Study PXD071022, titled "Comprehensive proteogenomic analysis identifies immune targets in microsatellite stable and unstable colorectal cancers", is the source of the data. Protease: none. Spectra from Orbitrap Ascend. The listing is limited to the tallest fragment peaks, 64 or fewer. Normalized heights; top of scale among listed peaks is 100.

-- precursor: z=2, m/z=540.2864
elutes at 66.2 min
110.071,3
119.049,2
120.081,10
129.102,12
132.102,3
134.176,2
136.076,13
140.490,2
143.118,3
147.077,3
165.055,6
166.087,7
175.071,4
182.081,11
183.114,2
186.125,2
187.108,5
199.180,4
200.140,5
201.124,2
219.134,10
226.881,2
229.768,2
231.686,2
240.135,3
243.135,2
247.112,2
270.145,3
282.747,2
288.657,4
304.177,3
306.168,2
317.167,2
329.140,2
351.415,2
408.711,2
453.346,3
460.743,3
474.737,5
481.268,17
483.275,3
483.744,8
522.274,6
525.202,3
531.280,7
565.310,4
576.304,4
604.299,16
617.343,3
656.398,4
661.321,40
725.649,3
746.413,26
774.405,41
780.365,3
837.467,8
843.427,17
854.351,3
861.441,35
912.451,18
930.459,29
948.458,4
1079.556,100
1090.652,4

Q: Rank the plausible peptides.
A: FRYHGLSSL (0.99)

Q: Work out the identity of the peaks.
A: b6 (774.41); b5 (661.32); b7 (861.44); b8-H2O (930.46); a6 (746.41); b7-H2O (843.43); b4 (604.30); immonium Y (136.08); y2 (219.13); immonium F (120.08); precursor-H2O++ (531.28); b8++ (474.74); SS internal (175.07); a4 (576.30); SS-CO internal (147.08); b2 (304.18); immonium H (110.07); y1 (132.10); y2-H2O (201.12); y3 (306.17)

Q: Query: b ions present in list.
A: b2, b4, b5, b6, b7 and b8.

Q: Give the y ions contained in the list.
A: y1, y2 and y3.